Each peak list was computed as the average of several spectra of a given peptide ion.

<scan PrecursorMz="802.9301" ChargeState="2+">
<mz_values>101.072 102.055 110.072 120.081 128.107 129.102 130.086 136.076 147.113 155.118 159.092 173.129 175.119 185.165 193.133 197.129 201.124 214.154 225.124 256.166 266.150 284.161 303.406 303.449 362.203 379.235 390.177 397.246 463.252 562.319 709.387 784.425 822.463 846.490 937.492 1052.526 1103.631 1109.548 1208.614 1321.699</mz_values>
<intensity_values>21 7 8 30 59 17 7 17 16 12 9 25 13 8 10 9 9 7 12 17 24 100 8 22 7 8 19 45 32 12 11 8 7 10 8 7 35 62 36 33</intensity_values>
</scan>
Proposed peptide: (+42.01)-IQLVGDDLFVTNTK (confidence 99%)
PTMs: acetylation on the N-terminus
Elemental formula: C72H117N17O24
Calculated monoisotopic mass: 1603.8457 Da
Intensity explained: 74%
Backbone bonds with an ion: 11 of 13
Source protein: Enolase (eno, P0A6P9)
Order not fixed by the main ion series: I1-Q2, N12-T13
Fragment assignments:
| m/z | ion |
|---|---|
| 147.113 | y1 |
| 362.203 | y3 |
| 463.252 | y4 |
| 562.319 | y5 |
| 709.387 | y6 |
| 822.463 | y7 |
| 937.492 | y8 |
| 1052.526 | y9 |
| 1109.548 | y10 |
| 1208.614 | y11 |
| 1321.699 | y12 |
| 284.161 | b2 |
| 397.246 | b3 |
| 129.102 | y1-H2O |
| 130.086 | y1-NH3 |
| 266.150 | b2-H2O |
| 379.235 | b3-H2O |
| 128.107 | a1 |
| 256.166 | a2 |
| 173.129 | int. VT-CO |
| 201.124 | int. VT |
| 101.072 | Imm-Q |
| 120.081 | Imm-F |

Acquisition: The sample was sourced from Escherichia coli. Ions fragmented via HCD.